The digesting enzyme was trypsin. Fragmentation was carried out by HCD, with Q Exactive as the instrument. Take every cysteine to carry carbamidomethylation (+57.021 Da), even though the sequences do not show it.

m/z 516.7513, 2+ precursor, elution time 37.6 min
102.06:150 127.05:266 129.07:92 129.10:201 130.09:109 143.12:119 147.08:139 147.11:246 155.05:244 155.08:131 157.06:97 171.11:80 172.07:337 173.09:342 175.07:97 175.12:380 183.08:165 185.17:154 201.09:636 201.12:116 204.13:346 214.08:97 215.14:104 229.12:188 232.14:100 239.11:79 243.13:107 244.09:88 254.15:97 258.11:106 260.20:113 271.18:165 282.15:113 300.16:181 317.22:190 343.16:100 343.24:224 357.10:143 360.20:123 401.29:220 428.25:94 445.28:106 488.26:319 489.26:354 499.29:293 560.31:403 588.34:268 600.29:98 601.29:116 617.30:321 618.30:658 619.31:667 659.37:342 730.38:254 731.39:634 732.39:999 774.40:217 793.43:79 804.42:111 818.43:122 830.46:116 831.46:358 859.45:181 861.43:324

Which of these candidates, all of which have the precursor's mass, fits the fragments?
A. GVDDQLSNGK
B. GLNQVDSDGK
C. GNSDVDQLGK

C
Ion matches (b and y): 2 for A, 3 for B and 9 for C.

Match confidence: 0.99
Assigned peaks:
129.10,y1-H2O
130.09,y1-NH3
147.11,y1
155.05,b2-NH3
172.07,b2
204.13,y2
317.22,y3
343.16,int. VDQ
357.10,b4-NH3
428.25,y4-NH3
445.28,y4
560.31,y5
659.37,y6
774.40,y7
861.43,y8